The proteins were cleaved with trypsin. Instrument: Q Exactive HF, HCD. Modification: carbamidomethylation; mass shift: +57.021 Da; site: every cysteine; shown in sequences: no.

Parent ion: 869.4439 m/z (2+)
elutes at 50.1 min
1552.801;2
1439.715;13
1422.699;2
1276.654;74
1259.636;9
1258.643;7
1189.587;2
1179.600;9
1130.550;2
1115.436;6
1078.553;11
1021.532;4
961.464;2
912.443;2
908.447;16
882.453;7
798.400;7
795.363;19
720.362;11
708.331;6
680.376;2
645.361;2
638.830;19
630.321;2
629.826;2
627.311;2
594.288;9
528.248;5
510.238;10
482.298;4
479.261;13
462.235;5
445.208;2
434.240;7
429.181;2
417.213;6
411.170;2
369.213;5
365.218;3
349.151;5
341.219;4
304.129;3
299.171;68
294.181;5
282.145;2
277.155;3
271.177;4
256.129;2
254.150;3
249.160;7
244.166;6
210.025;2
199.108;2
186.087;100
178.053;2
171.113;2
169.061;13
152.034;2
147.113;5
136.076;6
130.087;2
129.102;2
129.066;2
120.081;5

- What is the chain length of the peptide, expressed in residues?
  Length: 16 residues.

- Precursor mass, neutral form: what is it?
  By the relation M = (m/z − 1.00728) × 2, M is 1736.873 Da.

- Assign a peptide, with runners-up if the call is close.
  1) GQIYPTGLLSNN(deam)NAFK [almost certain, 98%]

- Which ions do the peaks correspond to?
  147.113 (y1), 294.181 (y2), 365.218 (y3), 479.261 (y4), 594.288 (y5), 708.331 (y6), 795.363 (y7), 908.447 (y8), 1021.532 (y9), 1078.553 (y10), 1179.600 (y11), 1276.654 (y12), 638.830 (y12²⁺), 1439.715 (y13), 720.362 (y13²⁺), 1552.801 (y14), 186.087 (b2), 299.171 (b3), 462.235 (b4), 1259.636 (b12), 129.102 (y1-H2O), 130.087 (y1-NH3), 277.155 (y2-NH3), 1258.643 (y12-H2O), 629.826 (y12-H2O²⁺), 630.321 (y12-NH3²⁺), 1422.699 (y13-NH3), 169.061 (b2-NH3), 282.145 (b3-NH3), 445.208 (b4-NH3), 271.177 (a3), 434.240 (a4), 171.113 (internal GL), 199.108 (internal PT), 256.129 (internal PTG), 369.213 (internal PTGL), 482.298 (internal PTGLL), 120.081 (imm(F)), 136.076 (imm(Y))

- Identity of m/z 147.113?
  m/z 147.113 is identified as y1, representing the last residue (K), charge 1+.

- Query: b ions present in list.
  b2, b3, b4 and b12.